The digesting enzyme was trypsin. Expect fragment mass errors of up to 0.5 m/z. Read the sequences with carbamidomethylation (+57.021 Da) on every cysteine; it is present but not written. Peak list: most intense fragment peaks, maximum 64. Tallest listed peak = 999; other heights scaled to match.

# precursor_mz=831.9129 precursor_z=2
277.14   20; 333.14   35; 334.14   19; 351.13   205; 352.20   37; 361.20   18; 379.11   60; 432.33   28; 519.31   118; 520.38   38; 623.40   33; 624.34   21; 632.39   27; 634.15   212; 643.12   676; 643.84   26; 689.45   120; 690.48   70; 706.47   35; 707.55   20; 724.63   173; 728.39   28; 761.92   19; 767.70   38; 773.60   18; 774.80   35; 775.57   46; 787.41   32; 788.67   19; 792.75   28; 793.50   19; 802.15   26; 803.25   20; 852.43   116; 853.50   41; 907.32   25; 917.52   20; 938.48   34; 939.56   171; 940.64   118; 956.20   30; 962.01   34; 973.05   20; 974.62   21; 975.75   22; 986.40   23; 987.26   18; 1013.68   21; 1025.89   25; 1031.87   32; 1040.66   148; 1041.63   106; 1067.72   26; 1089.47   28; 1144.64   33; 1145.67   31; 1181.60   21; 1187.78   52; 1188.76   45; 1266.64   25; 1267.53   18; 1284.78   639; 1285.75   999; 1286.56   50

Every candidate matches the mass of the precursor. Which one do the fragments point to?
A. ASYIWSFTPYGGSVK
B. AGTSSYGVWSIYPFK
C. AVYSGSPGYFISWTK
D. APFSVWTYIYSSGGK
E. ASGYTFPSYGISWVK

It is E, ASGYTFPSYGISWVK.

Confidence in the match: 95%
Also possible: ASGYTPFSYGISWVK 5%
Assignments (best match): y(3) 432.33 | y(4) 519.31 | y(5) 632.39 | y(6) 689.45 | y(7) 852.43 | y(8) 939.56 | y(11) 1284.78 | y(11)++ 643.12 | y(12)++ 724.63 | b(4) 379.11 | b(9) 974.62 | b(11) 1144.64 | y(11)-H2O 1266.64 | y(11)-H2O++ 634.15 | b(4)-H2O 361.20 | b(7)-H2O 706.47 | a(4) 351.13 | y(4) isotope 520.38 | y(6) isotope 690.48 | b(7)-H2O isotope 707.55 | y(7) isotope 853.50 | y(8) isotope 940.64 | y(11)-H2O isotope 1267.53